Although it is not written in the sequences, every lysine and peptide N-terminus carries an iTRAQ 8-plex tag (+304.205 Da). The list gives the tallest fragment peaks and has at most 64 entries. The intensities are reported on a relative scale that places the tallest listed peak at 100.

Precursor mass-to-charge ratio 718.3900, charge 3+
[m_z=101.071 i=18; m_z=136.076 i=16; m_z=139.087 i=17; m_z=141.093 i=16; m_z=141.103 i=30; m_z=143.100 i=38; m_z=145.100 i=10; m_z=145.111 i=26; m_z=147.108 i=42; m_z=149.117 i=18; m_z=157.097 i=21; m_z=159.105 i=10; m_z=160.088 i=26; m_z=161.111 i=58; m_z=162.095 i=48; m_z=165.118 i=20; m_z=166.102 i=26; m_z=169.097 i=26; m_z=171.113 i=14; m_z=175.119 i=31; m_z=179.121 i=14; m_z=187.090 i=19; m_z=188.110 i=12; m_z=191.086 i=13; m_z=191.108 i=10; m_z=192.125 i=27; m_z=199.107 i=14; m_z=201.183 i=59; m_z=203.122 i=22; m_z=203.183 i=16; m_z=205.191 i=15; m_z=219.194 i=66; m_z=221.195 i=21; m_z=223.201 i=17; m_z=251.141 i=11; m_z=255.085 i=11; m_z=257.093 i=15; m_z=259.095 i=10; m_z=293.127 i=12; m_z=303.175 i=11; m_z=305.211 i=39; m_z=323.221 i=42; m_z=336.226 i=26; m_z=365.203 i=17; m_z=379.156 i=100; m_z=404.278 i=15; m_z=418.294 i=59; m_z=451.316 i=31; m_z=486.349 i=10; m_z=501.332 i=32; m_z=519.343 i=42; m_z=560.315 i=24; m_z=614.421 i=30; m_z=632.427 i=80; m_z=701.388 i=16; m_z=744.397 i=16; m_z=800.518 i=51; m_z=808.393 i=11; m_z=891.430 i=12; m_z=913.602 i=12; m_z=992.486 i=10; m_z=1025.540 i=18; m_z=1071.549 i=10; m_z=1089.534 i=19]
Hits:
1. ITLPALSPTM[Oxidation]TM[Oxidation]GTVQR (confidence 0.99)
PTMs: oxidation on M10 and oxidation on M12
Peak identities: 175.119 -> y1, 303.175 -> y2, 560.315 -> y5, 808.393 -> y7, 418.294 -> b1, 519.343 -> b2, 632.427 -> b3, 800.518 -> b5, 913.602 -> b6, 744.397 -> y7-CH4SO, 891.430 -> y8-CH4SO, 992.486 -> y9-CH4SO, 1089.534 -> y10-CH4SO, 501.332 -> b2-H2O, 614.421 -> b3-H2O, 101.071 -> immonium Q, 305.211 -> tag ion

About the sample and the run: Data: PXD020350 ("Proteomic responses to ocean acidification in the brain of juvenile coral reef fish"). The sample was obtained from Acanthochromis polyacanthus. The study examines how elevated CO2 (short-term, long-term developmental and inter-generational exposure) affects the brain proteome of 5-week-old juvenile spiny damselfish whose parents were either behaviourally sensitive or tolerant to elevated CO2. Pools of three brains per treatment and parental phenotype were labelled with iTRAQ 8-plex, giving two experiments (two family lines) each mixing four CO2 treatments for two parental phenotypes. Sample details: material: whole brain; time: juvenile, 5 weeks old; extract: protein, tryptic peptides, SCX fractionated; mixed channels: control and elevated CO2 (short-term, long-term, inter-generational) for sensitive and tolerant parental phenotypes. Protease used: trypsin. Instrument = Q Exactive HF.